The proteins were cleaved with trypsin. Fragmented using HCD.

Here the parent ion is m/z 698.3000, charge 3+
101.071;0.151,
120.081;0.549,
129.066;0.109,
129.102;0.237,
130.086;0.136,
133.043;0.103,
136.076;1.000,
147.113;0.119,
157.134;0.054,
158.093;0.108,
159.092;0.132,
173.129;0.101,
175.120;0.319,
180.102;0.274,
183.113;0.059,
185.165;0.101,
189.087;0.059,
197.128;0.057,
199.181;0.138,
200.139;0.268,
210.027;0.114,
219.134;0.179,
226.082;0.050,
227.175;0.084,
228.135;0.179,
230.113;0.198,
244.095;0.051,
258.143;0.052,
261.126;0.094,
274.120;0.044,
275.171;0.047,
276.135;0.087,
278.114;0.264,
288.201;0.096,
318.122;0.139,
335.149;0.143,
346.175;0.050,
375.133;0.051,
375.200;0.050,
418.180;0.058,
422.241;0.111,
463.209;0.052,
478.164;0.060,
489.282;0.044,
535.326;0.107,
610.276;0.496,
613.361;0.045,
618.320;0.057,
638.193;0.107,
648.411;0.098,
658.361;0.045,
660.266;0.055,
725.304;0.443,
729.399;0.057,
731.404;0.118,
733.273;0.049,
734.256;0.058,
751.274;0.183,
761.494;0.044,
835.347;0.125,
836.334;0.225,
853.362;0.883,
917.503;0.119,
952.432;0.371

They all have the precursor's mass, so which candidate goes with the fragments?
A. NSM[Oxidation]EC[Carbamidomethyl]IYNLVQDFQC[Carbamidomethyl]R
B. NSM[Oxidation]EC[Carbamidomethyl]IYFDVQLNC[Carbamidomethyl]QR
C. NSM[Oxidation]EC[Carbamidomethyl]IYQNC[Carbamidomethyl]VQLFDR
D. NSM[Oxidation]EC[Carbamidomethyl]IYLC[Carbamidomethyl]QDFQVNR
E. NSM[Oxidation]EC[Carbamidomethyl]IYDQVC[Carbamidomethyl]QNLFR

The answer is A. Matched b and y ions per candidate: 10 for A, 5 for B, 4 for C, 4 for D and 4 for E.

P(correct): 99%
Assignments: imm. Y (136.08), y6+ (853.36), imm. F (120.08), y4+ (610.28), y5+ (725.30), y7+ (952.43), y1+ (175.12), int(NL-CO) (200.14), int(YN) (278.11), y6-NH3+ (836.33), b6+ (751.27), int(NL) (228.14), imm. Q (101.07), y2+ (335.15), y2-NH3+ (318.12), y6-H2O+ (835.35), y1-NH3+ (158.09), b5+ (638.19), imm. C(cam) (133.04), int(FQ) (276.14), b4+ (478.16), b6-NH3+ (734.26), y6-H2O++ (418.18), y3+ (463.21), int(QD) (244.10), b6-H2O+ (733.27), int(C[Carbamidomethyl]I) (274.12)